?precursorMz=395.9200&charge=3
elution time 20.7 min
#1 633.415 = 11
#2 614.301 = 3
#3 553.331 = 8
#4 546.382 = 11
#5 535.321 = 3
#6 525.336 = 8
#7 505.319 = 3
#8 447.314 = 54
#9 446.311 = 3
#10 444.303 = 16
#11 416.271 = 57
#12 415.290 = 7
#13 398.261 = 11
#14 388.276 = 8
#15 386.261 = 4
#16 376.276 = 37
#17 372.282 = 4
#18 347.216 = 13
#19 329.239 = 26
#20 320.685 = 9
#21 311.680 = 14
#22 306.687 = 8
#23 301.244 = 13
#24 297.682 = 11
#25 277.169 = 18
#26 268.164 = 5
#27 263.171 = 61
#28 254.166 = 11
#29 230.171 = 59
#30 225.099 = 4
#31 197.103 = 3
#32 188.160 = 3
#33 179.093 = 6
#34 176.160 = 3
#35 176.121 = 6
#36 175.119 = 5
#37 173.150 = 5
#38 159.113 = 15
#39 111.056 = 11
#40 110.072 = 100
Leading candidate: [TMT6plex]-VSHSVAK[TMT6plex]
Assignment confidence: very high, 99%
Modifications: a TMT 6/10/11-plex tag on the N-terminus and a TMT 6/10/11-plex tag on K7
Chemical formula: C47[13C]8H94N12[15N]2O14
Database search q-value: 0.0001
Organism: Mus musculus
Neutral mass: 1184.738 Da
Order not fixed by the main ion series: none
Explained peaks:
mz,ion
110.072,H immonium
197.103,int(SH-CO)
225.099,int(SH)
230.171,cleaved tag
268.164,b3-H2O++
277.169,b3++
301.244,a1
311.680,b4-H2O++
320.685,b4++
329.239,b1
376.276,y1
388.276,a2
398.261,b2-H2O
416.271,b2
447.314,y2
525.336,a3
535.321,b3-H2O
546.382,y3
553.331,b3
633.415,y4

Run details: The origin of the sample is Mus musculus. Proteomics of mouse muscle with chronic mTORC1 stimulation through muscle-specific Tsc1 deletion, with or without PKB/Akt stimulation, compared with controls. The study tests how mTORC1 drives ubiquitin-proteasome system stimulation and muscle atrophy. Sample details: material: skeletal muscle. Digestion protease: trypsin. The experiment used Q Exactive HF as its mass spectrometer.